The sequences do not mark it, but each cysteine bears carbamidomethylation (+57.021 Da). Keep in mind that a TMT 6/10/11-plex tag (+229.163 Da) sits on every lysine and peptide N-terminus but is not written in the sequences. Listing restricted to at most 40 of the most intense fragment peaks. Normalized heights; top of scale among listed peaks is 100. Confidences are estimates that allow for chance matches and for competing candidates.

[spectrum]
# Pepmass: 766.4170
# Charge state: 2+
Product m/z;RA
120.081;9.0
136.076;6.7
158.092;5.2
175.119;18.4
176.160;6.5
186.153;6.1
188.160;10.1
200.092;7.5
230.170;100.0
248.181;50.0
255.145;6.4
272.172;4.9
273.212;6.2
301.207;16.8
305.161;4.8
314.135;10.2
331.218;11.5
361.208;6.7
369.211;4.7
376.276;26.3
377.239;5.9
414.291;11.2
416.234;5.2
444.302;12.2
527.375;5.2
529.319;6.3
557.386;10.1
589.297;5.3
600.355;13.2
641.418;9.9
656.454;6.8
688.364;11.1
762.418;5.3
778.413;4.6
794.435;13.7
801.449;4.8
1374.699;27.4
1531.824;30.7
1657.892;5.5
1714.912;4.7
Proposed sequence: CQAVLQSMLPR (fairly high)
PTMs: only the fixed ones | Formula: C62[13C]4H115N18[15N]O18S2 | Theoretical neutral mass: 1530.8213 Da | Bond coverage: 5 of 10 | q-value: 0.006 | Order not fixed by the main ion series: C1-A3, Q6-L9
Peak annotations: {"y1": 175.119, "y2": 272.172, "b3": 589.297, "b4": 688.364, "b5": 801.449, "y1-NH3": 158.092, "y2-NH3": 255.145, "p": 1531.824, "cleaved tag": 230.170}

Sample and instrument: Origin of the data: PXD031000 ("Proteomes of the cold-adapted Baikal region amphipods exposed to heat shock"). Experimental condition: organism: Eulimnogammarus cyaneus; material: whole body; mixed conditions: heat shock (24.6 °C, 24 h), control 6 °C before and after exposition, pooled reference. Proteins were digested with trypsin. Recorded on Q Exactive. Fragment peaks have been charge-reduced to 1+ wherever their charge could be determined.